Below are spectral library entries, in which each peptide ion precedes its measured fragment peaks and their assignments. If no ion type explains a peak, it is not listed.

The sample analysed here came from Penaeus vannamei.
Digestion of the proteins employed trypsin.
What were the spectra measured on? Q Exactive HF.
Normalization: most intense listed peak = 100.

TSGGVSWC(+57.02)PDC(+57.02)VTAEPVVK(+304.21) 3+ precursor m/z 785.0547
102.055; 9 [immonium E] | 133.043; 14 [immonium C(cam)] |
159.092; 8 [immonium W] | 302.135; 6 [int. TAE] |
303.131; 11 [b(4)] | 373.117; 30 [int. C(+57.02)PD] |
373.756; 30 [y(4)^2] | 384.188; 9 [b(5)-H2O] |
402.197; 12 [b(5)] | 451.315; 88 [y(1)] |
472.185; 9 [int. PDC(+57.02)V] | 550.384; 72 [y(2)] |
573.235; 7 [int. PDC(+57.02)VT] | 649.453; 13 [y(3)] |
675.315; 7 [b(7)] | 746.505; 100 [y(4)] |
817.321; 9 [b(8)-H2O] | 835.347; 8 [b(8)] |
875.549; 7 [y(5)] | 946.585; 7 [y(6)]
Certainty: 99%

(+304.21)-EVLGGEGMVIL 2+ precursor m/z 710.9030
102.055; 28 [immonium E] | 104.053; 45 [immonium M] |
244.092; 11 [int. GGE] | 245.186; 32 [y(2)] |
301.114; 6 [int. GGEG] | 434.249; 31 [b(1)] |
533.319; 28 [b(2)] | 646.403; 34 [b(3)] |
703.424; 16 [b(4)] | 760.444; 12 [b(5)] |
889.481; 10 [b(6)] | 946.509; 100 [b(7)] |
1049.556; 22 [a(8)] | 1077.550; 84 [b(8)] |
1148.620; 6 [a(9)] | 1176.616; 27 [b(9)]
Certainty: 99%

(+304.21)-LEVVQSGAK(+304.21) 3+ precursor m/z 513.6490
101.071; 16 [immonium Q] | 145.060; 6 [int. SG] |
198.087; 6 [int. QS-H2O] | 216.097; 6 [int. QS] |
228.134; 7 [int. VQ] | 305.210; 14 [intact tag] |
388.730; 13 [y(5)-H2O^2] | 390.296; 4 [a(1)] |
418.293; 26 [b(1)] | 451.315; 52 [y(1)] |
519.340; 5 [a(2)] | 522.353; 15 [y(2)] |
547.337; 98 [b(2)] | 579.375; 30 [y(3)] |
618.413; 11 [a(3)] | 646.405; 100 [b(3)] |
666.406; 38 [y(4)] | 745.473; 25 [b(4)] |
776.456; 3 [y(5)-H2O] | 777.441; 11 [y(5)-NH3] |
794.463; 5 [y(5)] | 873.537; 5 [b(5)]
Certainty: 99%

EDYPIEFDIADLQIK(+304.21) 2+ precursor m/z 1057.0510
136.076; 62 [immonium Y] | 217.082; 9 [a(2)] |
227.065; 8 [b(2)-H2O] | 245.076; 28 [b(2)] |
340.186; 70 [int. PIE] | 392.143; 8 [int. EFD] |
408.139; 12 [b(3)] | 451.313; 100 [y(1)] |
487.179; 10 [b(4)-H2O] | 503.250; 8 [int. YPIE] |
505.187; 15 [b(4)] | 564.396; 39 [y(2)] |
602.281; 42 [int. PIEFD] | 618.280; 8 [b(5)] |
675.434; 13 [y(3)-NH3] | 692.456; 17 [y(3)] |
715.363; 8 [int. PIEFDI] | 805.541; 29 [y(4)] |
920.572; 28 [y(5)] | 991.604; 38 [y(6)] |
1104.690; 18 [y(7)] | 1219.718; 18 [y(8)] |
1366.782; 18 [y(9)] | 1495.815; 11 [y(10)]
Certainty: 99%